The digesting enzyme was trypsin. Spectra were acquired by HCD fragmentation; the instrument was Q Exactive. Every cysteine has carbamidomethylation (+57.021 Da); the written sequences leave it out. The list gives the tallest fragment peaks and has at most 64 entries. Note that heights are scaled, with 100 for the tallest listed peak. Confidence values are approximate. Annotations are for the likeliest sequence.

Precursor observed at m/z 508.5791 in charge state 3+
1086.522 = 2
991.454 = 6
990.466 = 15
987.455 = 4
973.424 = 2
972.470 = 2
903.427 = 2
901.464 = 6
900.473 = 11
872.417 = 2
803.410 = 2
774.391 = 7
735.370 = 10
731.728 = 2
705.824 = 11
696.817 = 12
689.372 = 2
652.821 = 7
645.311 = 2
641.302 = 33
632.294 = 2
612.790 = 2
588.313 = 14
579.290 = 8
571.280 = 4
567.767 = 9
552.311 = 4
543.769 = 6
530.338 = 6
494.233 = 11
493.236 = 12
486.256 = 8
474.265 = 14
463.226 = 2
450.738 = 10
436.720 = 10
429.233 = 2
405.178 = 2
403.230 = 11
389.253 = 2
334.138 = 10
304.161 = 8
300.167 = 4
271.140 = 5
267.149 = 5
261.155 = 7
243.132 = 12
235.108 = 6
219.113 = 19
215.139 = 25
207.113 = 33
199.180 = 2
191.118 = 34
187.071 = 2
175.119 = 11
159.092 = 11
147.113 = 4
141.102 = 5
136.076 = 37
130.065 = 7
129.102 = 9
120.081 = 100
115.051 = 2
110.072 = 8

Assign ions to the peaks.
y1	175.119
y5	493.236
y6	735.370
y7(2+)	436.720
y8	987.455
y8(2+)	494.233
y9(2+)	567.767
y10(2+)	641.302
y11(2+)	705.824
b2	243.132
y10-18(2+)	632.294
y11-18(2+)	696.817
a2	215.139
K(+114.04)G internal	300.167
Imm-H	110.072
Imm-F	120.081

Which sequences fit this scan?
- LEFFDHK(+114.04)GSSSR, 0.99

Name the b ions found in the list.
b2.

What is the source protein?
Docking protein 1 (Dok1, P97465), residues 40 to 51.

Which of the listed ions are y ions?
y1, y5, y6, y7, y8, y9, y10 and y11.